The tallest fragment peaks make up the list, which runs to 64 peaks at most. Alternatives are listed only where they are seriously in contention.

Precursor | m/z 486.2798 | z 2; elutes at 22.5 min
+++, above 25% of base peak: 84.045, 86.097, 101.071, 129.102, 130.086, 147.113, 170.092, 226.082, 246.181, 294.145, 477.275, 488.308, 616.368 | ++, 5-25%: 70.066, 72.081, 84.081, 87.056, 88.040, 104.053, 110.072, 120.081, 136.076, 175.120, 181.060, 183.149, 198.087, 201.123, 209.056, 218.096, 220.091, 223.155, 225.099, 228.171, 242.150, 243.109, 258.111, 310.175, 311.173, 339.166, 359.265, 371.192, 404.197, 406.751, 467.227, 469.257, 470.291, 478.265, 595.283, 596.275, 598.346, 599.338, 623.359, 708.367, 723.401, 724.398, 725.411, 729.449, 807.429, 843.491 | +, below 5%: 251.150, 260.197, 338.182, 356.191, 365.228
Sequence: QNIQEIVK (confidence 99%)
Mods: none; Elemental formula: C42H74N12O14; Theoretical neutral mass: 970.5447 Da; Mass error: +0.3 ppm; Bonds covered: 7 of 7; Species: Psylliodes chrysocephalus; Precursor neutral mass: 970.545 Da; Stretches of unproven order: none
Peak identities:
ion	m/z
y1	147.113
y2	246.181
y3	359.265
y4	488.308
y5	616.368
y6	729.449
y6(2+)	365.228
y7	843.491
b2	243.109
b3	356.191
y1-H2O	129.102
y1-NH3	130.086
y2-H2O	228.171
y5-NH3	599.338
b2-H2O	225.099
b2-NH3	226.082
b3-H2O	338.182
b3-NH3	339.166
b4-NH3	467.227
b5-H2O	595.283
b6-H2O	708.367
b7-H2O	807.429
a1	101.071
p-H2O(2+)	477.275
internal-IQ	242.150
internal-IQE	371.192
immonium V	72.081
immonium E-H2O	84.045
immonium K-NH3	84.081
immonium L/I	86.097
immonium N	87.056

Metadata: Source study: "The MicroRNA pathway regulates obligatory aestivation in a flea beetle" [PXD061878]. Sample origin: Psylliodes chrysocephalus. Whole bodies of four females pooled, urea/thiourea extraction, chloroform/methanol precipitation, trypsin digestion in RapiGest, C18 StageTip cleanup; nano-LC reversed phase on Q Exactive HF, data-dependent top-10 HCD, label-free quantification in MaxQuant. Experimental condition: material: whole body, adult females (pool of 4). The digesting enzyme was trypsin. Ions fragmented via HCD.